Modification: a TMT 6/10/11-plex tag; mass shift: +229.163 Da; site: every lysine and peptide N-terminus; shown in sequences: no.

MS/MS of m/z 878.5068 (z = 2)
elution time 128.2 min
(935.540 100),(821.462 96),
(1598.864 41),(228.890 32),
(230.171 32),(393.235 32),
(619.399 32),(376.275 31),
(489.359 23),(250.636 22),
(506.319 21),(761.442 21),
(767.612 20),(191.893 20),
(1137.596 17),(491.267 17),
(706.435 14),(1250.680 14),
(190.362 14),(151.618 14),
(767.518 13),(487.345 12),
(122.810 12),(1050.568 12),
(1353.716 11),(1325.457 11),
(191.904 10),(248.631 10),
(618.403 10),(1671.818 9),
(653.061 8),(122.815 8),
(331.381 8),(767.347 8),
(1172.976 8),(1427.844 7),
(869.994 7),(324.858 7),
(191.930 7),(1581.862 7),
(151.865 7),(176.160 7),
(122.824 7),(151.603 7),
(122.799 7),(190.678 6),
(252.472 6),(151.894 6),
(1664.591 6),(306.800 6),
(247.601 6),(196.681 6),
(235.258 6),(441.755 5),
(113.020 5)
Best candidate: YLLSN[Deamidated]GPYELK
How sure: 0.99
Also possible: none
Modified residues: deamidation on N5; Theoretical neutral mass: 1754.9860 Da
Assigned peaks: 230.171 is whole tag | 376.275 is y1 | 393.235 is b1 | 489.359 is y2 | 506.319 is b2 | 618.403 is y3 | 619.399 is b3 | 706.435 is b4 | 821.462 is b5 | 869.994 is parent-NH3²⁺ | 935.540 is y6 | 1050.568 is y7 | 1137.596 is y8 | 1250.680 is y9

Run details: The sample comes from Lacticaseibacillus rhamnosus. The sample: strain: BS-Pro-8 (KCTC 15876BP); material: bacterial vesicles (extracellular vesicles and cell-derived vesicles, pooled); method: TMT 6-plex, nano-LC C18, Orbitrap Exploris 480; tmt channels: extracellular vesicles and cell-derived vesicles. Enzyme used for proteolysis: trypsin. Spectra were acquired by HCD fragmentation.